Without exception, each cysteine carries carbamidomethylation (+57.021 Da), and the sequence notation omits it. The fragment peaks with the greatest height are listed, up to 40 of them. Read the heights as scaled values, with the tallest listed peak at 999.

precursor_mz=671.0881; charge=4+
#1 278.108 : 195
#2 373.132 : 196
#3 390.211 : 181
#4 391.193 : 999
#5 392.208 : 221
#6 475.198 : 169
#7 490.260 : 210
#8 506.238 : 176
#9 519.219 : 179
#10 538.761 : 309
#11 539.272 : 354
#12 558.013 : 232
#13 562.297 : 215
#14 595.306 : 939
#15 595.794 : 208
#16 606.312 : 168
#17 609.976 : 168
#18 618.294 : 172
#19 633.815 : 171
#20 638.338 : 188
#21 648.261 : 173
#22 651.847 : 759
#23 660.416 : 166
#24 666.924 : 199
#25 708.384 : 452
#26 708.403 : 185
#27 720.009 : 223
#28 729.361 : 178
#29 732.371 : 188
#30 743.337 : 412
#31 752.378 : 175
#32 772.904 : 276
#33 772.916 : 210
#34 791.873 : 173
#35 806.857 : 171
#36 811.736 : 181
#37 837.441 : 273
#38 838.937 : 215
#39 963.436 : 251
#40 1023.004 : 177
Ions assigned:
y8: 963.436
y9++ +I: 538.761
y10++ +I: 595.306
y11++ +I: 651.847
y12++ +L: 708.384
y13++ +E: 772.916
y14++ +E: 837.441
y17++ +QNE: 1023.004
b3 +NYL: 391.193
b4 +V: 490.260
int(NEE): 373.132
int(FQNE): 519.219
Plausible peptides:
1. NYLVFQNEEELIIIDQHAAHER (0.90)
Mods: none | Monoisotopic mass: 2680.3245 Da | Precursor mass error: -0.5 ppm | Intensity explained: 46% | Bond coverage: 10 of 21 | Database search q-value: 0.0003 | From protein: DNA mismatch repair protein MutL (mutL, A0ABY6HT74) | Position in protein: 493-514 | Neutral mass: 2680.323 Da

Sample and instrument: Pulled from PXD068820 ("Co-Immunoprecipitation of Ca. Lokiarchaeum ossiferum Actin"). Sample species: Candidatus Lokiarchaeum ossiferum. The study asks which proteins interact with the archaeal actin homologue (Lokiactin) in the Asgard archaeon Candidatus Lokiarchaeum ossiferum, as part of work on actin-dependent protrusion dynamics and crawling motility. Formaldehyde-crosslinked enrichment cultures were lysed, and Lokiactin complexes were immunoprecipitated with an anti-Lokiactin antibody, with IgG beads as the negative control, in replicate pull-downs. The sample: material: formaldehyde-crosslinked cell lysate; treatment: anti-Lokiactin antibody pull-down; extract: immunoprecipitation, on-bead digest. enzyme=trypsin. The measurements were made on timsTOF HT.